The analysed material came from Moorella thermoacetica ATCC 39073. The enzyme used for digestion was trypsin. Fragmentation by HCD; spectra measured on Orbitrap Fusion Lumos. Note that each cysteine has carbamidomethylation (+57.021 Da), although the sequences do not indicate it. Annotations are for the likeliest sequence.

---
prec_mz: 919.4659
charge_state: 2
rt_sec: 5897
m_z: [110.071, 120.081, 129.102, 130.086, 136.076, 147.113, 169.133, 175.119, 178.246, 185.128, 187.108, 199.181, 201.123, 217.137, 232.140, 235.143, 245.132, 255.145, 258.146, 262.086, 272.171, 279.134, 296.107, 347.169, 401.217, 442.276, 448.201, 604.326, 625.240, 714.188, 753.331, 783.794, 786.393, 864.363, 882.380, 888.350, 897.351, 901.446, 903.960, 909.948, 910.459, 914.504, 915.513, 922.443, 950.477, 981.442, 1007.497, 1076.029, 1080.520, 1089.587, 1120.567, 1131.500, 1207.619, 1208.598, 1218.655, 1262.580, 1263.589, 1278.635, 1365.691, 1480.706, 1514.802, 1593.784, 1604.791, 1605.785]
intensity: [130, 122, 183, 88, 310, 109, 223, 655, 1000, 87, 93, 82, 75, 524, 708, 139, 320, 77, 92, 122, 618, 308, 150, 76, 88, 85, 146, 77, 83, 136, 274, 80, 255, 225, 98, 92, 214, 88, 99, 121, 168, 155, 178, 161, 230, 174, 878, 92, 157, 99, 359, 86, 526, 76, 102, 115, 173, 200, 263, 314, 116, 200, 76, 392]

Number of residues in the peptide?
16 residues.

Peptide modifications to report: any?
No modification to report.

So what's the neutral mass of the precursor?
Computed: 1836.917 Da. Method: (m/z − 1.00728) × 2.

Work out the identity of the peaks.
1007.497 y8 | 175.119 y1 | 272.171 y2 | 1207.619 y10 | 217.137 a2 | 1120.567 y9 | 245.132 b2 | 1480.706 y13 | 136.076 imm(Y) | 1365.691 y12 | 950.477 y7 | 1278.635 y11 | 1593.784 y14 | 910.459 precursor-H2O++ | 258.146 int. SIG | 401.217 y3 | 255.145 y2-NH3 | 201.123 int. SI

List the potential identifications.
{"IMLDSASIGYCLIEPR": 0.99}

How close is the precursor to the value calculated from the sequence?
Error +3.2 ppm vs. calculated m/z 919.4630.

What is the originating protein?
Hemerythrin HHE cation binding domain protein (Moth_1931, Q2RH59), residues 237 to 252 (not unique: other genes encoding it, 3).

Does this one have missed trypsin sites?
Missed sites: 0.